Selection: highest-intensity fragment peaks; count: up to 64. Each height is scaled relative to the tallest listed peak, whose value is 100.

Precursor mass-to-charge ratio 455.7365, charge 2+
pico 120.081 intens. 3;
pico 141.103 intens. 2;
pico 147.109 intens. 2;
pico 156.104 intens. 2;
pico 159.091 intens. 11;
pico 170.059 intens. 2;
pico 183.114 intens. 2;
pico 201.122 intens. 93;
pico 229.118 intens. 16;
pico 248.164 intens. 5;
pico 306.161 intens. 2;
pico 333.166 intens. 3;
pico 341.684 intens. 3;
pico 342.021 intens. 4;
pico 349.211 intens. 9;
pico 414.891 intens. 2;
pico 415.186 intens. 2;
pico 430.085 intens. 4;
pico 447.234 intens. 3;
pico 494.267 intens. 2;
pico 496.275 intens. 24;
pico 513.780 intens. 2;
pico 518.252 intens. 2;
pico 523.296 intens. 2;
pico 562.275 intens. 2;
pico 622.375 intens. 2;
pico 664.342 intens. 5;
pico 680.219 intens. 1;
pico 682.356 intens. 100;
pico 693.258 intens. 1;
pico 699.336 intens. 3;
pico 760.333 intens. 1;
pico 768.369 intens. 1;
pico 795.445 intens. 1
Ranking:
* DIWFTTK, secure, 99%
Mass error: -1.3 ppm; Backbone bonds with an ion: 5 of 6
Ions assigned:
pico 120.081 intens. 3 F immonium;
pico 141.103 intens. 2 unassigned;
pico 147.109 intens. 2 unassigned;
pico 156.104 intens. 2 unassigned;
pico 159.091 intens. 11 W immonium;
pico 170.059 intens. 2 unassigned;
pico 183.114 intens. 2 unassigned;
pico 201.122 intens. 93 a2+;
pico 229.118 intens. 16 b2+;
pico 248.164 intens. 5 y2+;
pico 306.161 intens. 2 unassigned;
pico 333.166 intens. 3 y5-NH3++;
pico 341.684 intens. 3 y5++;
pico 342.021 intens. 4 unassigned;
pico 349.211 intens. 9 y3+;
pico 414.891 intens. 2 unassigned;
pico 415.186 intens. 2 unassigned;
pico 430.085 intens. 4 unassigned;
pico 447.234 intens. 3 prec-NH3++;
pico 494.267 intens. 2 unassigned;
pico 496.275 intens. 24 y4+;
pico 513.780 intens. 2 unassigned;
pico 518.252 intens. 2 unassigned;
pico 523.296 intens. 2 unassigned;
pico 562.275 intens. 2 b4+;
pico 622.375 intens. 2 unassigned;
pico 664.342 intens. 5 y5-H2O+;
pico 680.219 intens. 1 unassigned;
pico 682.356 intens. 100 y5+;
pico 693.258 intens. 1 unassigned;
pico 699.336 intens. 3 unassigned;
pico 760.333 intens. 1 unassigned;
pico 768.369 intens. 1 unassigned;
pico 795.445 intens. 1 y6+

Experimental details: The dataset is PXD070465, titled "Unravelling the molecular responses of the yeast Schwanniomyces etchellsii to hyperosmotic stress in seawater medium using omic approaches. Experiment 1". Recorded for this sample: organism: Schwanniomyces etchellsii; strain: CECT 11406; material: yeast cells. Digestion: trypsin. Data were collected on TripleTOF 6600+.